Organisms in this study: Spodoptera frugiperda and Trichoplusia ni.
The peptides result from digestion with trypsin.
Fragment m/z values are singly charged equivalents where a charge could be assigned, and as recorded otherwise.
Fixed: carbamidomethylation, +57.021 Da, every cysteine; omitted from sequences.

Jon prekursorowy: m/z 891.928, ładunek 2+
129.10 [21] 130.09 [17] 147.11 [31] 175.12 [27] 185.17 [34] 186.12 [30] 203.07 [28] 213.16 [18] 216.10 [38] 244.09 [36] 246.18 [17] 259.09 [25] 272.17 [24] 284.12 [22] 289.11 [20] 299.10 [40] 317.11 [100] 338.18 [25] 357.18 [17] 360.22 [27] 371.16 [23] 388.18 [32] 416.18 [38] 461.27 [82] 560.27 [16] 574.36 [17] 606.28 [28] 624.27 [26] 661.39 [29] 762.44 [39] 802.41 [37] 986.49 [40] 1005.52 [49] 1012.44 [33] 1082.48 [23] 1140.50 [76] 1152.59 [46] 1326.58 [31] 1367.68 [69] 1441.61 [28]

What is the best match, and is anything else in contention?
  DSNVSQFNETSITNVK: secure, 99%

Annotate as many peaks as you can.
y1-18 at 129.10, y1-17 at 130.09, y1 at 147.11, b2 at 203.07, int(SQ) at 216.10, int(NE) at 244.09, y2 at 246.18, a3 at 289.11, b3-18 at 299.10, b3 at 317.11, y3 at 360.22, a4 at 388.18, b4 at 416.18, y4 at 461.27, y5 at 574.36, y6 at 661.39, y7 at 762.44, y9 at 1005.52, y10 at 1152.59, y12 at 1367.68